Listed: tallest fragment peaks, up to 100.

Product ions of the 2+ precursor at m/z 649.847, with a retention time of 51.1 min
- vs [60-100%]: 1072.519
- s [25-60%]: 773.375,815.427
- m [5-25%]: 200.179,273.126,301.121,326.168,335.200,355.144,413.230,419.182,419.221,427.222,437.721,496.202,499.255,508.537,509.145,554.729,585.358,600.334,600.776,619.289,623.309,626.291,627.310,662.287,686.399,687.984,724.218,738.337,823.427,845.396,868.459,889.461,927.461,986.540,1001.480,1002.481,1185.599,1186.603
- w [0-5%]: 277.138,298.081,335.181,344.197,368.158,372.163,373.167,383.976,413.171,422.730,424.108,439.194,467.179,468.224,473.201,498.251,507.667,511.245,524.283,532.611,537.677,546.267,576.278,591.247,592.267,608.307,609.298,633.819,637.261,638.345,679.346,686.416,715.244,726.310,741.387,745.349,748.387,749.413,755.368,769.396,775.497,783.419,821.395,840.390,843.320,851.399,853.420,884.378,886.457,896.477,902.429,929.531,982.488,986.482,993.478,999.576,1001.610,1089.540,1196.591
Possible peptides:
1. IIADIFQYTSK | firm, 99%
PTMs: none
Calculated mass: 1297.6918 Da
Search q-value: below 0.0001
Measured neutral mass: 1297.679 Da
Residues whose order the peaks leave open: F6-Q7, Y8-K11
Assigned peaks:
1072.519	y9
773.375	y6
1001.480	y8
1185.599	y10
413.230	b4
755.368	y6-H2O
886.457	y7
439.194	int(FQY)
498.251	y4

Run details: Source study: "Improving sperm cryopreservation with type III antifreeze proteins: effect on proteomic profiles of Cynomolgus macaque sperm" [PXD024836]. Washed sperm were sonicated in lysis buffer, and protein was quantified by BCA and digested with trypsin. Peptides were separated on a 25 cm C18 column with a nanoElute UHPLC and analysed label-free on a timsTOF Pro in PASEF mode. Proteins were proteolysed with trypsin. Data were collected on timsTOF Pro.